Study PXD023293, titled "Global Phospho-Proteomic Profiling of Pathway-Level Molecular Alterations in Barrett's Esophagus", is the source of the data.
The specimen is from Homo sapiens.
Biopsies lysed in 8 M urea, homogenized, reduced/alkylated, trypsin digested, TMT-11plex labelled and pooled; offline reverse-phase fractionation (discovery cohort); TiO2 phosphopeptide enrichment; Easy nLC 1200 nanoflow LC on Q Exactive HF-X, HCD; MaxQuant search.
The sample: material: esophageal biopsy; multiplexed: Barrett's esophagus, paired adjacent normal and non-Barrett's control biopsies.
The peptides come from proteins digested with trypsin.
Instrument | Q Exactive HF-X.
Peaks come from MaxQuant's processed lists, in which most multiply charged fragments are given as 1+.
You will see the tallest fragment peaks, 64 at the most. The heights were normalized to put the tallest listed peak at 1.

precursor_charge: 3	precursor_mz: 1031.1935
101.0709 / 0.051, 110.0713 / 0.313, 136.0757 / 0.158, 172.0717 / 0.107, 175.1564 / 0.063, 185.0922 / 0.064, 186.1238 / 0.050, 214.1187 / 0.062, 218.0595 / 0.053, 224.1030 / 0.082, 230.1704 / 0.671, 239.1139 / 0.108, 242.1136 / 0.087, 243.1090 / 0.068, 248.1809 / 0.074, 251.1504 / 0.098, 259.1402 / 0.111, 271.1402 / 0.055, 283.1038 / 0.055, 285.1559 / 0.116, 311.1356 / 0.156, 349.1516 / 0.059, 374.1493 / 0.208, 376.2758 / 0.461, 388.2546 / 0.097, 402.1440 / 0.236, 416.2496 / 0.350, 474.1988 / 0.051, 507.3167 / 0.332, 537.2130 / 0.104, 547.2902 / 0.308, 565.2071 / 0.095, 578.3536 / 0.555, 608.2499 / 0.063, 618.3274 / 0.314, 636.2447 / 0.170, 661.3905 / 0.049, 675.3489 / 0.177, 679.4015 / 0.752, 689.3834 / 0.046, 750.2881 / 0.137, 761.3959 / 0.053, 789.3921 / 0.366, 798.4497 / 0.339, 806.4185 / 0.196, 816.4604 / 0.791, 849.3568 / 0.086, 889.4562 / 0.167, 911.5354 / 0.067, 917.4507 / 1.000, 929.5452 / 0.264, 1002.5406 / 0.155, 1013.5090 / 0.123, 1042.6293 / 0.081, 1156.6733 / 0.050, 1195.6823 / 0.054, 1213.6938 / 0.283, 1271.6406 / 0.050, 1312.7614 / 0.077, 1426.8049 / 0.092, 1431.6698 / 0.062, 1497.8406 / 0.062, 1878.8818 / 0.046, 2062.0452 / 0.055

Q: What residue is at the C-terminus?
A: Lysine, symbol K.

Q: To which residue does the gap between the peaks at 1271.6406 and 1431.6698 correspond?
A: The spacing comes out at 160.0292. That corresponds to cysteine (C) with carbamidomethylation, residue mass 160.0306.

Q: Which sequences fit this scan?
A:
* [TMT6plex]-WMAGNQLPSGC[Carbamidomethyl]YANVGNLLHTAMK[TMT6plex]	99%

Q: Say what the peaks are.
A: 376.2758 is y1, 507.3167 is y2, 578.3536 is y3, 679.4015 is y4, 816.4604 is y5, 929.5452 is y6, 1042.6293 is y7, 1156.6733 is y8, 1213.6938 is y9, 1312.7614 is y10, 1426.8049 is y11, 1497.8406 is y12, 2062.0452 is y17, 416.2496 is b1, 547.2902 is b2, 618.3274 is b3, 675.3489 is b4, 789.3921 is b5, 917.4507 is b6, 1271.6406 is b10, 1431.6698 is b11, 1878.8818 is b15, 661.3905 is y4-H2O, 798.4497 is y5-H2O, 911.5354 is y6-H2O, 1195.6823 is y9-H2O, 1013.5090 is b7-NH3, 388.2546 is a1, 761.3959 is a5, 889.4562 is a6, 172.0717 is internal GN, 185.0922 is internal PS, 186.1238 is internal NV-CO, 214.1187 is internal NV, 218.0595 is internal GC[Carbamidomethyl], 224.1030 is internal PSG-H2O, 239.1139 is internal HT, 242.1136 is internal PSG, 243.1090 is internal NQ, 251.1504 is internal LH, 271.1402 is internal NVG, 285.1559 is internal ANV, 349.1516 is internal YAN, 374.1493 is internal MAGN, 402.1440 is internal PSGC[Carbamidomethyl], 565.2071 is internal PSGC[Carbamidomethyl]Y, 636.2447 is internal PSGC[Carbamidomethyl]YA, 101.0709 is immonium Q, 110.0713 is immonium H, 136.0757 is immonium Y, 230.1704 is intact tag